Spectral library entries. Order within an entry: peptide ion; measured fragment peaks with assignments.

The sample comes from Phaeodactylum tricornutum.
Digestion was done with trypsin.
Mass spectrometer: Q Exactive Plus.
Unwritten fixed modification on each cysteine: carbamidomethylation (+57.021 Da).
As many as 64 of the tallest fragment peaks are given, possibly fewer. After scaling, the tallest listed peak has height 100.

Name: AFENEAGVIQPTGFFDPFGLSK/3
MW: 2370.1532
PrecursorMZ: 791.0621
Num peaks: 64
171.1127 15 int. GL
175.1197 8
177.1021 5
181.0968 5 int. PT-18
191.1180 32 a2
199.1077 11 int. PT
199.1805 6
217.1339 5
219.1130 16 b2
226.0828 9 int. EN-18
228.1337 10 int. AGV
234.1451 16 y2
238.1188 9 int. PTG-18
242.1498 16 int. IQ
244.0930 13 int. EN
244.1290 5
256.1286 6 int. PTG
261.1566 6
271.1400 28
277.1174 7 int. FE
285.1559 6
297.1183 5 int. NEA-18
302.1497 13 int. PFG
315.1302 7 int. NEA
339.1661 5
355.1247 7
356.2299 8
367.1619 5
372.1502 5 int. NEAG
375.2036 10
387.2412 9
403.1972 5 int. PTGF
404.2510 14 y4
415.2415 8
417.1767 6 int. DPFG
454.1937 5
551.3055 6
583.2405 5
591.2382 8 b5
630.3605 5 y6-18
638.3270 17
648.3717 100 y6
665.2919 15 int. PTGFFD
702.2746 13 b7-17
711.8593 6 y13-18^2+
719.2945 7 b7
751.4106 20
763.3964 15 y7
773.3472 5
775.3408 5
801.3401 15 b8-17
818.3676 14 b8
850.4805 16
881.4178 5
910.4668 19 y8
921.5182 24
1050.5587 33
1057.5347 6 y9
1114.5560 21 y10
1197.6262 31
1215.6088 10 y11
1225.5981 8
1294.6511 10 y12-18
1312.6561 31 y12
ID confidence: 99%

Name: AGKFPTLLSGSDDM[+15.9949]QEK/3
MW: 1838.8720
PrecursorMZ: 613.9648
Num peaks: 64
129.1019 82 y1-18
130.0861 17 y1-17
136.0753 62
143.1175 12
144.0762 11
145.0604 18 int. SG
147.1123 28 y1
171.1122 45 int. PT-28
173.1281 13 int. LS-28
175.1183 22
181.0962 13 int. PT-18
186.1230 18 int. GK
187.1434 13 int. TL-28
197.1276 8 int. TL-18
199.1071 18 int. PT
199.1796 11
201.1226 16 int. LS
215.1384 9 int. TL
235.1432 17
240.1334 9 b3-17
257.1594 15 b3
258.1422 12 y2-18
276.1327 13
283.1430 8
287.0982 11
294.1803 12 int. PTL-18
312.1906 15 int. PTL
344.2134 11
370.2447 9
386.2102 15
387.1851 17 y3-17
404.2267 39 b4
459.2588 10 int. FPTL
487.2496 19 y4-64
517.3125 13
551.2477 22 y4
568.3434 15
584.3185 31 b6-18
587.3561 10
602.3249 25 b6
646.7791 11
647.2798 25
664.3080 8
666.2707 28 y5
672.3703 11
687.4193 17 a7
697.4025 29 b7-18
715.4113 100 b7
717.3020 16 y6-64
776.3987 10
781.2981 24 y6
804.3328 16 y7-64
828.4979 9 b8
861.3549 39 y8-64
868.3264 23 y7
925.3519 42 y8
930.3732 12
939.4557 11
948.3874 63 y9-64
963.5531 15
994.3717 12 y9-18
1012.3853 66 y9
1061.4745 9 y10-64
1293.5532 11
ID confidence: 99%

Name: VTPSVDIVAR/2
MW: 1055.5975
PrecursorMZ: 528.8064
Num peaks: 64
74.0606 13 immonium T
84.0448 16
84.0811 28
86.0968 100 immonium L/I
87.0556 5
88.0397 4 immonium D
101.0711 8
102.0552 11
110.0714 16
112.0870 3 immonium R-17
115.0867 3
116.0705 3
120.0807 24
127.0501 3
127.0862 3
128.1067 14
129.0656 3
129.1021 35
130.0860 12
136.0754 28
138.0909 3
141.1019 3
143.1175 15 int. VA-28
147.1125 15
155.1170 3
157.0967 15 int. PS-28
157.1332 5
158.0915 4 y1-17
159.0763 5
159.0915 3
167.0813 8 int. PS-18
169.1331 5
171.1123 6 int. VA
173.1280 31 a2
175.1185 29 y1
181.0966 3 int. TP-18
183.1120 3 b2-18
183.1487 3
185.0915 20 int. PS
185.1272 3
185.1642 4
197.1278 6
199.1071 6 int. TP
201.1228 21 b2
215.1383 7
227.1014 5
246.1565 4 y2
256.2011 4
258.1439 3
266.1494 7
307.6657 5
345.2232 7 y3
399.1857 6 int. PSVD
406.2174 7
428.7468 29 y8^2+
458.3071 17 y4
506.2319 4
573.3339 20 y5
575.3500 5
619.3152 4
672.4019 21 y6
745.4517 4
759.4327 35 y7
856.4863 35 y8
ID confidence: 99%